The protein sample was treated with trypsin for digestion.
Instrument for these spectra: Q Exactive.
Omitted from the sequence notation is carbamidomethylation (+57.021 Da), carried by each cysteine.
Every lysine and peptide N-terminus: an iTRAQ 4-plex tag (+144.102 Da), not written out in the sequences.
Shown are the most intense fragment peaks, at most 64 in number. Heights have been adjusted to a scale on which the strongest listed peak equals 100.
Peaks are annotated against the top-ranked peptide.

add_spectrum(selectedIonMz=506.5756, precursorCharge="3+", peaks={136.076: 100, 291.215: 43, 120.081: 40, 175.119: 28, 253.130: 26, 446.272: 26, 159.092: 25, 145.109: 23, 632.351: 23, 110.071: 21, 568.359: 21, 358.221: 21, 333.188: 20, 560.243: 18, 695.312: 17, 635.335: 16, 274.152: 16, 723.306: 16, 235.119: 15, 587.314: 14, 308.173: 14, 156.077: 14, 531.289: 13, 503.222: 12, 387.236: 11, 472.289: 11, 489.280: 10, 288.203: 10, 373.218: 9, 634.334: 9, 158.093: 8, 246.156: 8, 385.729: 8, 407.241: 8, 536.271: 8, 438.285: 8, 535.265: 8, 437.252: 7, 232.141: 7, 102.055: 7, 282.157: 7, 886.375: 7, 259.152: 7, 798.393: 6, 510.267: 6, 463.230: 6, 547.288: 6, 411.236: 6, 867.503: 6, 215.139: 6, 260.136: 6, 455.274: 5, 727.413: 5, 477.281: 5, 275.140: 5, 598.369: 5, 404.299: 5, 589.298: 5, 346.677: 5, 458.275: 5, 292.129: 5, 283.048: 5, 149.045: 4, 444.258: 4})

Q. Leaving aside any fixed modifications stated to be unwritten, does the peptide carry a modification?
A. None.

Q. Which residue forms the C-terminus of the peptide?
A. That is arginine (R).

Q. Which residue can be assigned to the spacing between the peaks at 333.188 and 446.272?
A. Gap: 113.084 | Match: leucine or isoleucine (L/I) | Residue mass: 113.084

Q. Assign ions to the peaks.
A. 175.119 = y1 | 232.141 = y2 | 333.188 = y3 | 446.272 = y4 | 632.351 = y5 | 260.136 = b1 | 503.222 = b3 | 560.243 = b4 | 723.306 = b5 | 886.375 = b6 | 158.093 = y1-NH3 | 695.312 = a5 | 136.076 = imm. Y | 159.092 = imm. W | 145.109 = whole tag

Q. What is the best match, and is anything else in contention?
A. DQDGYYWITGR [99%]

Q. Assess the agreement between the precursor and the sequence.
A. The calculated m/z equals 506.5762; accordingly, the error equals -1.2 ppm.

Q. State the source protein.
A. Acetyl-coenzyme A synthetase, cytoplasmic (Acss2, Q9QXG4), residues 557 to 567; it is shared, with other genes numbering 1.

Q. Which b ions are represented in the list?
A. b1, b3, b4, b5 and b6.

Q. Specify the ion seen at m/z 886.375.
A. m/z 886.375 is b6: the first 6 residues (DQDGYY), charge 1+.